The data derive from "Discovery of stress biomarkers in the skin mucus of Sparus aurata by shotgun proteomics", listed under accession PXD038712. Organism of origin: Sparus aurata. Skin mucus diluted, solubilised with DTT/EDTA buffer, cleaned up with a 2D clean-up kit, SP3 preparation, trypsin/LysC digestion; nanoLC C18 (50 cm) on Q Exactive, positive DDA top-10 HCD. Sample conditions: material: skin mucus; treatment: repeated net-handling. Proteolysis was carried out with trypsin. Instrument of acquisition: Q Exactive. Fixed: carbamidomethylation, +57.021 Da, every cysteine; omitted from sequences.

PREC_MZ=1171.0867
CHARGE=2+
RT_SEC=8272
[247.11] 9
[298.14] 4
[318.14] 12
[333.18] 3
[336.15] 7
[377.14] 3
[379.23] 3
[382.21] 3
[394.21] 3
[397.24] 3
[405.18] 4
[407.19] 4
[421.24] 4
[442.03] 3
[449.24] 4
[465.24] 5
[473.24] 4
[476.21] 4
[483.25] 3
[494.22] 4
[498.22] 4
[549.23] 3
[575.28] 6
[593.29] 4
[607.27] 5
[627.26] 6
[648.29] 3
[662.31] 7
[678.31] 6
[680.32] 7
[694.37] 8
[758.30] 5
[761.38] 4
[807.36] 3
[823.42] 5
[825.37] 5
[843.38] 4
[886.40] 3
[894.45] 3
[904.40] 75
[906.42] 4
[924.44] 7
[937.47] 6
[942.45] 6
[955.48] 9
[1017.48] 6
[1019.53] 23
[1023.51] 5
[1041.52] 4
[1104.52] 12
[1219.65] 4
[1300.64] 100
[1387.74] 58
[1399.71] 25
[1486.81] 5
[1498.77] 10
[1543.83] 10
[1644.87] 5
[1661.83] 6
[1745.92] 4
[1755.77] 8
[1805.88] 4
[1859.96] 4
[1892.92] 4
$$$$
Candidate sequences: {"YTALSGSYVVPVSIPEAAEEMK": "99%"}
PTMs: none | Molecular formula: C105H165N23O35S | Calculated monoisotopic mass: 2340.1559 Da | Error: +1.3 ppm | Matched intensity: 64% | Organism: Sparus aurata | Stretches of unproven order: Y1-A3, P11-V12, P15-E16, A18-E19, E20-K22
Fragment matches:
b2-18 247.11
int PEA 298.14
b3-18 318.14
b3 336.15
int PVSI 397.24
y3 407.19
a4 421.24
b4 449.24
int PEAAE 498.22
b6-18 575.28
b6 593.29
y5 607.27
int PEAAEE 627.26
b7-18 662.31
y6 678.31
b7 680.32
b8-18 825.37
b8 843.38
y8-18 886.40
y17-18(2+) 894.45
y8 904.40
b9-18 924.44
b9 942.45
y9 1017.48
b10-18 1023.51
b10 1041.52
y10 1104.52
y12 1300.64
y13 1399.71
y14 1498.77
y15 1661.83
y17 1805.88
y18 1892.92
Probable second peptide in the scan: ASGPGLNTTGVPASLPVEFTIDAK (2+), giving y3 333.18, b6 483.25, y6 694.37, y7 823.42, b11 955.48, y9 1019.53, y11 1219.65, y13 1387.74, y14 1486.81, y15 1543.83, y16 1644.87, y17 1745.92, y18 1859.96